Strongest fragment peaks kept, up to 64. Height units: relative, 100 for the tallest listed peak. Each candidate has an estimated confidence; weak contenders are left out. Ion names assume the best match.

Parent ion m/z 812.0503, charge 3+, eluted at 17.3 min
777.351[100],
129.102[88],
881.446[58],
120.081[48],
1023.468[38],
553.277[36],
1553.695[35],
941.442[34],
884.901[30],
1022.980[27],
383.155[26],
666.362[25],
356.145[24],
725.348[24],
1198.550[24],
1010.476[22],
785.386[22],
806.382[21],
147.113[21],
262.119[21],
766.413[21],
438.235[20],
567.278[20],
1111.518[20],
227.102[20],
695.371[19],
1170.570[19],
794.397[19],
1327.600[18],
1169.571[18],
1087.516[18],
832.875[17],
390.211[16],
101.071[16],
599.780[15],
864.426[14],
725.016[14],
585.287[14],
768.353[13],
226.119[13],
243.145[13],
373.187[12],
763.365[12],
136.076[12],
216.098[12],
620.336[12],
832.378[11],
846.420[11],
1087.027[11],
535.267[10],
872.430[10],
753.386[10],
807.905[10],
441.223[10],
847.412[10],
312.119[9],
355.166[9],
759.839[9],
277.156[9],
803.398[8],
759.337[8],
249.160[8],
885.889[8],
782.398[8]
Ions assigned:
mz,ion
147.113,y1
438.235,y3
567.278,y4
695.371,y5
766.413,y6
1010.476,y8
1111.518,y9
1198.550,y10
599.780,y10²⁺
1327.600,y11
884.901,y15²⁺
941.442,y16²⁺
1022.980,y17²⁺
1087.027,y18²⁺
725.016,y18³⁺
262.119,b2
390.211,b3
553.277,b4
666.362,b5
753.386,b6
881.446,b7
441.223,b7²⁺
1553.695,b13
777.351,b13²⁺
129.102,y1-H2O
832.378,y14-H2O²⁺
832.875,y14-NH3²⁺
373.187,b3-NH3
535.267,b4-H2O
864.426,b7-NH3
768.353,b13-H2O²⁺
806.382,precursor-NH3³⁺
216.098,internal SQ
226.119,internal QP
227.102,internal PE
243.145,internal NK
249.160,internal YL-CO
277.156,internal YL
356.145,internal PEE
101.071,imm. Q
120.081,imm. F
136.076,imm. Y
725.348,y18³⁺ M+1
Hits:
* FNKYLSQPEESTEDAKEYQK - 0.99
Mods: none
Theoretical neutral mass: 2433.1336 Da
Intensity explained: 77%
Residues the ladder does not order: F1-N2, P8-E9, Y18-Q19

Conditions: The origin of the sample is Akkermansia muciniphila ATCC BAA-835. Recorded for this sample: strain: MucT (ATCC BAA-835); material: cells; medium: basal medium; treatment: vehicle control; time: 21 h. The proteins underwent trypsin digestion. Fragmentation by HCD; spectra measured on Orbitrap Exploris 480.